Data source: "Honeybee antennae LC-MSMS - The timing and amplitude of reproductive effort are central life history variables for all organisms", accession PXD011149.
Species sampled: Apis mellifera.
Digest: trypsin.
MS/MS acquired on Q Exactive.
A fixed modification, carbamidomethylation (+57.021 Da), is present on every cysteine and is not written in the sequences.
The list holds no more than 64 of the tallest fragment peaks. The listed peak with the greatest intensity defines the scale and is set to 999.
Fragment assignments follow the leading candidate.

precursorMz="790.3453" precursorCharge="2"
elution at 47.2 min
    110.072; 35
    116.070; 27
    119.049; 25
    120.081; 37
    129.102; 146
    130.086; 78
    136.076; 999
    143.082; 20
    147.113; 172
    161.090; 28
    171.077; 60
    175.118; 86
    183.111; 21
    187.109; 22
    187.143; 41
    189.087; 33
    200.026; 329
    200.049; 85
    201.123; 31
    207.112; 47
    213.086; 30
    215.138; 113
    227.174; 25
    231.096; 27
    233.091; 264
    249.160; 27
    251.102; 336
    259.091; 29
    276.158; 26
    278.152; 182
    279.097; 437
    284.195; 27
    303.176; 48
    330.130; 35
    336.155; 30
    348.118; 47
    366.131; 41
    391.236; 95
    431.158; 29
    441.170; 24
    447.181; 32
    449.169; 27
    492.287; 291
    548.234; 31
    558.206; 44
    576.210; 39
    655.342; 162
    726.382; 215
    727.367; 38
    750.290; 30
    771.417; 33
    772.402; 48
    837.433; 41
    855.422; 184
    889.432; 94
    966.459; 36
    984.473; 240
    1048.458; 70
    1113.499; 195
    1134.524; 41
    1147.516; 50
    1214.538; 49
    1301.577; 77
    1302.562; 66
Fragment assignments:
imm Y: 136.076
b2: 279.097
a2: 251.102
y4: 492.287
y8: 984.473
y6: 726.382
y9: 1113.499
y7: 855.422
y2: 278.152
y1: 147.113
y5: 655.342
y1-H2O: 129.102
internal-TL: 215.138
y3: 391.236
y1-NH3: 130.086
y11: 1301.577
b11: 1302.562
internal-ST-H2O: 171.077
y10: 1214.538
b3-H2O: 348.118
internal-TL-CO: 187.143
b3: 366.131
y7-H2O: 837.433
y8-H2O: 966.459
internal-EEA: 330.130
internal-ST: 189.087
internal-TE-H2O: 213.086
internal-AYT: 336.155
internal-EE: 259.091
internal-ST-CO: 161.090
b4-H2O: 449.169
internal-TE: 231.096
Top hit: YDSTEEEAYTLMK
Chance of being right: 99%
Chemical formula: C68H102N14O27S
Monoisotopic mass: 1578.6760 Da
Precursor mass error: +0.1 ppm
Bonds covered: 11 of 12
Protein: Proteasome subunit beta (409978, A0A7M7R442)
Species: Apis mellifera
Neutral mass: 1578.676 Da
Order not shown by the fragments: Y1-D2